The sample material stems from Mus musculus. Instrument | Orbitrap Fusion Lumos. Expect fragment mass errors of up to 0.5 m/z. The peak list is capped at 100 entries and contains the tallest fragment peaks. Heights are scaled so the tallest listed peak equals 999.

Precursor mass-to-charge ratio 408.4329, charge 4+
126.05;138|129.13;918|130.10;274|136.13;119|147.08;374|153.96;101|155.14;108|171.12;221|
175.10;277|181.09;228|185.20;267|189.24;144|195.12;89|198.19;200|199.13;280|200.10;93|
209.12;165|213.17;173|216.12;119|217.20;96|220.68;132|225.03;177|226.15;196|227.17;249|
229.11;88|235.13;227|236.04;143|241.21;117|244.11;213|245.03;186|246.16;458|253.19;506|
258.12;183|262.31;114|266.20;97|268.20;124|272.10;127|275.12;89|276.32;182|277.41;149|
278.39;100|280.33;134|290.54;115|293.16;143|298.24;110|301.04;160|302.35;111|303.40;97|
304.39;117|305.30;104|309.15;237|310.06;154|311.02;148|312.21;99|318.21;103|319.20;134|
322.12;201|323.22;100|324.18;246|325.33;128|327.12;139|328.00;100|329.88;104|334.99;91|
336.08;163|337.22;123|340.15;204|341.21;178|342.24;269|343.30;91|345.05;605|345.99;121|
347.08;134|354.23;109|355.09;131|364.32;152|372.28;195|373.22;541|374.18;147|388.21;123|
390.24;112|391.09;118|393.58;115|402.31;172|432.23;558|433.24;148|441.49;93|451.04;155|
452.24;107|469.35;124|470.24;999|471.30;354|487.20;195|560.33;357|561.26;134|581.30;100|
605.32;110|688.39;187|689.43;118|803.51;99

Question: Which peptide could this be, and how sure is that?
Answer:
1. DHSM[Oxidation]EDPDKKGEAR [99%]

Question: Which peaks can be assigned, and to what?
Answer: 432.23: y4+, 253.19: b2+, 246.16: y2+, 560.33: y5+, 175.10: y1+, 340.15: b3+, 322.12: b3-H2O+, 487.20: b4+, 688.39: y6+, 402.31: y7++, 433.24: y4+ isotope, 561.26: y5+ isotope, 803.51: y7+

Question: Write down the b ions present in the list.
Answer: b2, b3 and b4.